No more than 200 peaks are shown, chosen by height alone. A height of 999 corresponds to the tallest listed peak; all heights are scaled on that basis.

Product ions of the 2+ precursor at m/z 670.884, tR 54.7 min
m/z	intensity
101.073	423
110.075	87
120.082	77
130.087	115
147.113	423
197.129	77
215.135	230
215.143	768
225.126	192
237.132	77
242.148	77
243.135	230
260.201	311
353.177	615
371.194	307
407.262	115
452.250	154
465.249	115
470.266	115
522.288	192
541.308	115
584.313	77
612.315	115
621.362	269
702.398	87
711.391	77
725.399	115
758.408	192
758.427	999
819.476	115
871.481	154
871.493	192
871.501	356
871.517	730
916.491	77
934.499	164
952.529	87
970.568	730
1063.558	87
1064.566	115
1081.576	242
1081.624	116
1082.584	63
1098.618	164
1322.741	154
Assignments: 147.113 y1 +K | 260.201 y2 +L | 407.262 y3 +F | 522.288 y4 +D | 621.362 y5 +V | 758.427 y6 +H | 871.501 y7 +L | 970.568 y8 +V | 1098.618 y9 +Q | 243.135 b2 +EL | 371.194 b3 +Q | 470.266 b4 +V | 819.476 b7 +LHV | 934.499 b8 +D | 1081.576 b9 +F | 130.087 y1-NH3 | 1081.624 y9-NH3 | 541.308 y9-NH3(2+) | 225.126 b2-H2O | 353.177 b3-H2O | 452.250 b4-H2O | 702.398 b6-H2O | 916.491 b8-H2O | 1063.558 b9-H2O | 215.143 a2 | 465.249 internal LHVD | 101.073 imm. Q | 120.082 imm. F | 1064.566 b9-H2O M+1 | 1082.584 b9 M+1
Top candidate: ELQVLHVDFLK (confidence 99%)
Elemental formula: C63H101N15O17; Bond coverage: 9 of 10; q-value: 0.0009; Measured neutral mass: 1339.753 Da; Order not fixed by the main ion series: E1-L2

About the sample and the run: Organisms in this study: Pan troglodytes and Pongo pygmaeus. Digestion protease: trypsin. The data come from Orbitrap Fusion.